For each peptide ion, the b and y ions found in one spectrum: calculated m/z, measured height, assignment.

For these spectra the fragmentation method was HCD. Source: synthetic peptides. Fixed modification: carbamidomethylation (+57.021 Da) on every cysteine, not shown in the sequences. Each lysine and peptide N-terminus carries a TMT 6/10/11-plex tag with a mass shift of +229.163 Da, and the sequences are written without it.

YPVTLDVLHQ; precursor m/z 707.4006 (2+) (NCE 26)
[1130.666,999] b8,
[634.366,959] b9²⁺,
[284.135,749] y2,
[918.513,450] b6,
[1017.582,380] b7,
[393.234,290] b1,
[1021.568,180] y9,
[496.288,150] y4,
[397.219,140] y3,
[589.355,70] b3,
[690.402,70] b4,
[803.486,60] b5,
[147.076,50] y1,
[611.315,30] y5,
[825.446,20] y7,
[1267.725,20] b9,
[724.399,10] y6

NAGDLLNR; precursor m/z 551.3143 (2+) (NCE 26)
[515.330,999] y4,
[587.299,969] b4,
[175.119,210] y1,
[700.383,170] b5,
[813.467,160] b6,
[927.510,160] b7,
[344.213,80] b1,
[758.416,80] y7,
[415.250,50] b2,
[687.378,50] y6,
[289.162,20] y2,
[472.272,20] b3,
[402.246,10] y3,
[630.357,10] y5

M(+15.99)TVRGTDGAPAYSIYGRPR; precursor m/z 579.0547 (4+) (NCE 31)
[654.346,999] y12²⁺,
[651.837,769] b11²⁺,
[567.792,559] b9²⁺,
[612.655,549] y17³⁺,
[503.763,509] b7²⁺,
[648.358,500] y5,
[590.317,450] y10²⁺,
[776.885,380] b13²⁺,
[733.369,260] b12²⁺,
[790.894,250] y15²⁺,
[485.294,240] y4,
[175.119,210] y1,
[711.860,190] y13²⁺,
[646.338,180] y18³⁺,
[272.172,150] y2,
[324.682,150] y5²⁺,
[424.741,150] y7²⁺,
[761.442,150] y6,
[833.427,150] b14²⁺,
[848.474,150] y7,
[681.349,140] b17³⁺,
[367.215,120] b4²⁺,
[506.272,120] y8²⁺,
[577.322,100] b3,
[713.700,80] b18³⁺,
[762.384,80] y14²⁺,
[381.224,70] y6²⁺,
[393.880,70] y10³⁺,
[616.319,70] b10²⁺,
[478.253,60] b2,
[532.274,60] b8²⁺,
[625.836,60] y11²⁺,
[541.791,50] y9²⁺,
[1011.537,50] y8,
[377.206,30] b1,
[214.640,20] y3²⁺,
[243.151,20] y4²⁺,
[428.273,20] y3